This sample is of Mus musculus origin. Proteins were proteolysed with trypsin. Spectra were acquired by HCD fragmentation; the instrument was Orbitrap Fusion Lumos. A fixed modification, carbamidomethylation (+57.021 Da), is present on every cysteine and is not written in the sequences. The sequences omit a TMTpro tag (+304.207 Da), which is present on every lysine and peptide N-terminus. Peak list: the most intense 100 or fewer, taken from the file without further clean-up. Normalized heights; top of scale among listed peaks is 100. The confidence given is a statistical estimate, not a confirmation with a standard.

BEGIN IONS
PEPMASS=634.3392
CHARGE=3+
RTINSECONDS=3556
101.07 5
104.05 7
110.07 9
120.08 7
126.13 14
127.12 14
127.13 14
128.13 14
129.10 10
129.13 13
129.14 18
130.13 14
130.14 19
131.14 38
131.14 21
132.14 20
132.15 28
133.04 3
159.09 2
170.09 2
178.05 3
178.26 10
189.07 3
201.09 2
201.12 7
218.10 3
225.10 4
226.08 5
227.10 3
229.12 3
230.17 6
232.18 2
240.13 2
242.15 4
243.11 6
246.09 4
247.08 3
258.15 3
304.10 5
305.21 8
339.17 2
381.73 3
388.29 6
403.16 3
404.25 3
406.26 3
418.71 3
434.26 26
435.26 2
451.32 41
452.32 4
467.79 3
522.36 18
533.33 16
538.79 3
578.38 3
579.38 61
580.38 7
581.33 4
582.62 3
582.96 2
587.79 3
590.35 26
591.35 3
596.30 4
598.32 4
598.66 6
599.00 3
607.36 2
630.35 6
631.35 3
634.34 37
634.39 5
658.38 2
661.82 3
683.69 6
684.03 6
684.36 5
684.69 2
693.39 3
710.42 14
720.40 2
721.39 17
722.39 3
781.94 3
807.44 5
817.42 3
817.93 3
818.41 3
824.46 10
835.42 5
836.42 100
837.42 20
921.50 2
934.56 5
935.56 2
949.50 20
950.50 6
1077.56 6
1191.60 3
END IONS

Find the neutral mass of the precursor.
The expression (m/z − 1.00728) × 3 evaluates to 1899.996 Da.

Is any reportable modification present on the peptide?
None to report.

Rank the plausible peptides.
EVGMDLQNMGAK (90%)

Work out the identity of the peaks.
101.07: imm Q; 104.05: imm M; 126.13: reporter ion; 127.12: reporter ion; 127.13: reporter ion; 128.13: reporter ion; 129.13: reporter ion; 129.14: reporter ion; 130.13: reporter ion; 130.14: reporter ion; 131.14: reporter ion; 131.14: reporter ion; 132.14: reporter ion; 132.15: reporter ion; 189.07: int(GM); 201.12: int(DL-28); 218.10: int(NM-28); 229.12: int(DL); 242.15: int(LQ); 243.11: int(QN); 246.09: int(NM); 247.08: int(MD); 304.10: int(GMD); 305.21: whole tag; 403.16: int(VGMD); 406.26: a1; 434.26: b1; 435.26: b1 M+1; 451.32: y1; 452.32: y1 M+1; 522.36: y2; 533.33: b2; 579.38: y3; 580.38: y3 M+1; 590.35: b3; 591.35: b3 M+1; 693.39: y4-17; 710.42: y4; 721.39: b4; 722.39: b4 M+1; 807.44: y5-17; 818.41: b5-18; 824.46: y5; 836.42: b5; 837.42: b5 M+1; 921.50: a6; 949.50: b6; 950.50: b6 M+1; 1077.56: b7; 1191.60: b8

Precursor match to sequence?
Since the calculated m/z is 634.3421, the error works out to -4.5 ppm.

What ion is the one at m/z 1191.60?
The m/z 1191.60 peak is b8, meaning the first 8 residues (EVGMDLQN), charge 1+.